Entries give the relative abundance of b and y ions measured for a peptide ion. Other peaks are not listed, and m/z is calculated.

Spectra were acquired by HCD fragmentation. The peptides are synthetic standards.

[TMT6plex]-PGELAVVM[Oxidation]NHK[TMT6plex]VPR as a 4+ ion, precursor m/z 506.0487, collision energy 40
175.119|0.11 "y1"
272.172|0.12 "y2"
289.190|0.02 "y5^3"
364.753|0.07 "y4^2"
371.240|0.04 "y3"
376.217|0.01 "y7^3"
384.244|0.20 "b2"
409.239|0.02 "y8^3"
433.282|0.12 "y5^2"
490.304|0.20 "y6^2"
513.287|1.00 "b3"
563.821|0.10 "y7^2"
613.355|0.12 "y8^2"
626.371|0.56 "b4"
662.890|0.06 "y9^2"
697.408|0.52 "b5"
698.408|0.21 "y10^2"
728.498|0.03 "y4"
796.477|0.14 "b6"
865.557|0.02 "y5"
895.545|0.02 "b7"
979.600|0.02 "y6"

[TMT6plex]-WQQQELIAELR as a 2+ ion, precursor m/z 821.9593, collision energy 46
175.119|1.00 "y1"
288.203|0.87 "y2"
416.250|0.57 "b1"
417.246|0.11 "y3"
488.283|0.12 "y4"
544.308|0.54 "b2"
601.367|0.08 "y5"
672.367|0.44 "b3"
714.451|0.16 "y6"
800.425|0.35 "b4"
843.493|0.06 "y7"
929.468|0.62 "b5"
971.552|0.04 "y8"
1042.552|0.16 "b6"
1099.611|0.03 "y9"
1155.636|0.03 "b7"
1227.669|0.04 "y10"

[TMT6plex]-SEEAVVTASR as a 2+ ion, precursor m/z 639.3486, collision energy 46
175.119|0.53 "y1"
262.151|0.10 "y2"
317.202|0.13 "b1"
333.188|0.10 "y3"
434.236|0.09 "y4"
446.245|0.19 "b2"
533.304|0.08 "y5"
575.287|0.56 "b3"
632.373|0.05 "y6"
646.325|1.00 "b4"
703.410|0.15 "y7"
745.393|0.61 "b5"
832.452|0.11 "y8"
844.461|0.13 "b6"
945.509|0.02 "b7"
961.495|0.04 "y9"

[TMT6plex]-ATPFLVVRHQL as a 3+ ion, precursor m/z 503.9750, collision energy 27
260.160|0.07 "y2"
326.698|0.07 "y5^2"
376.232|0.27 "y6^2"
397.219|0.07 "y3"
402.255|0.47 "b2"
432.774|0.13 "y7^2"
553.320|0.20 "y4"
557.353|0.33 "b8^2"
625.882|0.87 "b9^2"
646.376|1.00 "b4"
652.389|0.67 "y5"
689.911|0.20 "b10^2"
751.457|0.67 "y6"
759.460|0.47 "b5"
858.529|0.07 "b6"
864.541|0.20 "y7"

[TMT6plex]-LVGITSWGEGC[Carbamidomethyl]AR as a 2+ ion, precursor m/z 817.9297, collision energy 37
175.119|0.32 "y1"
246.156|0.07 "y2"
343.254|1.00 "b1"
406.187|0.03 "y3"
442.323|0.42 "b2"
463.208|0.48 "y4"
499.344|0.47 "b3"
592.251|0.03 "y5"
612.428|0.30 "b4"
649.272|0.12 "y6"
713.476|0.21 "b5"
800.508|0.21 "b6"
835.352|0.12 "y7"
922.384|0.18 "y8"
986.587|0.06 "b7"
1023.431|0.31 "y9"
1043.609|0.08 "b8"
1136.515|0.09 "y10"
1172.651|0.08 "b9"
1193.537|0.52 "y11"
1229.673|0.04 "b10"
1292.605|0.52 "y12"
1389.703|0.03 "b11"
1460.740|0.08 "b12"